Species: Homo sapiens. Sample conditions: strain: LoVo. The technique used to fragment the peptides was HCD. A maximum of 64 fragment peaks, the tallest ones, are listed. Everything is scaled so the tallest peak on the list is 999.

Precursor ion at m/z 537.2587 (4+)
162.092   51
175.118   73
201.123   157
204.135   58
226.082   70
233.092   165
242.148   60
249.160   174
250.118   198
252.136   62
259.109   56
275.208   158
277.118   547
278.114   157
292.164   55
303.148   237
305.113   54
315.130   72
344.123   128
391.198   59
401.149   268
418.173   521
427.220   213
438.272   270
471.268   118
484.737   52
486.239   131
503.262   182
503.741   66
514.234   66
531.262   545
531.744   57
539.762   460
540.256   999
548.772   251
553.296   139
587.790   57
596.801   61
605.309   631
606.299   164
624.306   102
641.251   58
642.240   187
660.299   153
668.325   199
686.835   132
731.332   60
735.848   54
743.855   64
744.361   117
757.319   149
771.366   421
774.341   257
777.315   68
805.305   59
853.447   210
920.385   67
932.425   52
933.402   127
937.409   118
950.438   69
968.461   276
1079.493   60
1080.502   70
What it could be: {"[Carbamyl]-MKDIENYIQDGKDDYKK": "99%"}
Modified residues: carbamylation on the N-terminus | Formula: C92H144N24O33S | Theoretical neutral mass: 2145.0048 Da | Precursor error: +0.4 ppm | Explained intensity: 67% | From protein: DNA repair protein RAD50 (RAD50, Q92878) | Protein positions: 958-974 | Taxon: Homo sapiens | Measured neutral mass: 2145.006 Da | Order taken from the database: M1-K2, G11-K12
Fragment assignments: 242.148 (internal IQ) | 250.118 (internal NY-28) | 275.208 (y(2)) | 278.114 (internal NY) | 292.164 (internal YK) | 303.148 (b(2)) | 391.198 (internal NYI) | 401.149 (b(3)-17) | 418.173 (b(3)) | 427.220 (y(7)^2) | 438.272 (y(3)) | 484.737 (y(8)^2) | 503.262 (a(4)) | 514.234 (b(4)-17) | 531.262 (b(4)) | 539.762 (y(9)-18^2) | 540.256 (y(9)-17^2) | 548.772 (y(9)^2) | 553.296 (y(4)) | 596.801 (y(10)-17^2) | 605.309 (y(10)^2) | 660.299 (b(5)) | 668.325 (y(5)) | 686.835 (y(11)^2) | 731.332 (b(12)-17^2) | 743.855 (y(12)^2) | 757.319 (b(6)-17) | 774.341 (b(6)) | 853.447 (y(7)) | 920.385 (b(7)-17) | 937.409 (b(7)) | 968.461 (y(8)) | 1079.493 (y(9)-17) | 1080.502 (y(9)-17 iso1)